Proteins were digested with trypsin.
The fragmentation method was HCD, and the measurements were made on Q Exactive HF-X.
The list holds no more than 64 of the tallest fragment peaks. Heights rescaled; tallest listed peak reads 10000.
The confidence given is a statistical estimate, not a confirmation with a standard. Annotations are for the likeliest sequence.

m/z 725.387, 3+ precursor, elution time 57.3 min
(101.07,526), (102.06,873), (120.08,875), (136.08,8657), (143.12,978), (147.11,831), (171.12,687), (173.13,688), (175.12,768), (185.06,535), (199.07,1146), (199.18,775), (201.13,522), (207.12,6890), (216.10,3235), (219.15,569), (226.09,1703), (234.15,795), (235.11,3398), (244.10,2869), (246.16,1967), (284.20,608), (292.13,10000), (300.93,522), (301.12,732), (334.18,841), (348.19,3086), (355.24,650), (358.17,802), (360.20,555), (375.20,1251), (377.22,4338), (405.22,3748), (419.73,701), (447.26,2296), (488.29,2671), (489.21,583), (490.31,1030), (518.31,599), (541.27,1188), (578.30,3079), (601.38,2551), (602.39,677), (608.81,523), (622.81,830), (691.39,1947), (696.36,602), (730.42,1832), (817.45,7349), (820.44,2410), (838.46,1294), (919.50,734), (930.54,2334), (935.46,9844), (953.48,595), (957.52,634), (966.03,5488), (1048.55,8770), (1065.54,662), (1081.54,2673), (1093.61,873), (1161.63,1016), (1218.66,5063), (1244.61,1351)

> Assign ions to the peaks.
175.12 y1 +R, 246.16 y2 +A, 375.20 y3 +E, 488.29 y4 +I, 601.38 y5 +I, 730.42 y6 +E, 817.45 y7 +S, 930.54 y8 +L, 1093.61 y9 +Y, 966.03 y16(2+), 244.10 b2 +NE, 953.48 b8, 1081.54 b9 +Q, 541.27 b9(2+), 1244.61 b10 +Y, 622.81 b10(2+), 957.52 y16-NH3(2+), 226.09 b2-H2O, 935.46 b8-H2O, 216.10 a2, 173.13 internal LS-CO, 201.13 internal LS, 292.13 internal QY, 358.17 internal IDE, 405.22 internal QYL, 101.07 Imm-Q, 102.06 Imm-E, 136.08 Imm-Y

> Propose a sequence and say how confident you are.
{"NEPVRIDEQYLSEIIEAR": 0.90, "NEPVRIEDQYLSEIIEAR": 0.10}
The peaks leave doubt about the order of one residue pair.